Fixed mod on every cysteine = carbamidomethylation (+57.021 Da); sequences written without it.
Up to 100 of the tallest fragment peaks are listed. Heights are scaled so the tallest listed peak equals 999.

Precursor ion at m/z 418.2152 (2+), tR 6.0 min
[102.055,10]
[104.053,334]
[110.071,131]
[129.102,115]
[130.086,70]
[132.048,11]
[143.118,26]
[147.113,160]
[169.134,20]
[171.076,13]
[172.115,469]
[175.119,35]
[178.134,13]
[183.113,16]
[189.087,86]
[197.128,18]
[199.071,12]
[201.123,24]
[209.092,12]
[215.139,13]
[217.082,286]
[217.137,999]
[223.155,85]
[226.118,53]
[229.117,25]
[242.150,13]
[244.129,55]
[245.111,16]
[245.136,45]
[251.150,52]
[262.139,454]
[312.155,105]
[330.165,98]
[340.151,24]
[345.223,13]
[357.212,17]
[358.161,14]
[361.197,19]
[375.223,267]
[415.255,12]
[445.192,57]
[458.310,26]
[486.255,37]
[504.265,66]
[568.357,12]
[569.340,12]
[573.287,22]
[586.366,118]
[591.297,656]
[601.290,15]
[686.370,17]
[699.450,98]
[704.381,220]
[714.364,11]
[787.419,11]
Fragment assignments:
147.11	y1 +K
262.14	y2 +D
375.22	y3 +I
504.27	y4 +E
591.30	y5 +S
704.38	y6 +I
129.10	y1-H2O
130.09	y1-NH3
244.13	y2-H2O
245.11	y2-NH3
357.21	y3-H2O
486.26	y4-H2O
573.29	y5-H2O
686.37	y6-H2O
217.14	a2
183.11	internal-IS-H2O
189.09	internal-SE-CO
199.07	internal-SE-H2O
201.12	internal-IS
217.08	internal-SE
229.12	internal-ID
312.16	internal-ISE-H2O
330.17	internal-ISE
340.15	internal-EID-H2O
358.16	internal-EID
445.19	internal-SEID
102.06	E immonium
104.05	M immonium
Leading candidate: MISEIDK - firm
PTMs: none | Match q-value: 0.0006 | Observed mass: 834.416 Da

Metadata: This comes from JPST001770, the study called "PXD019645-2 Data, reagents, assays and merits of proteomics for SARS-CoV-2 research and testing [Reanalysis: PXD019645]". Digestion was done with trypsin. MS instrument: Orbitrap Fusion Lumos.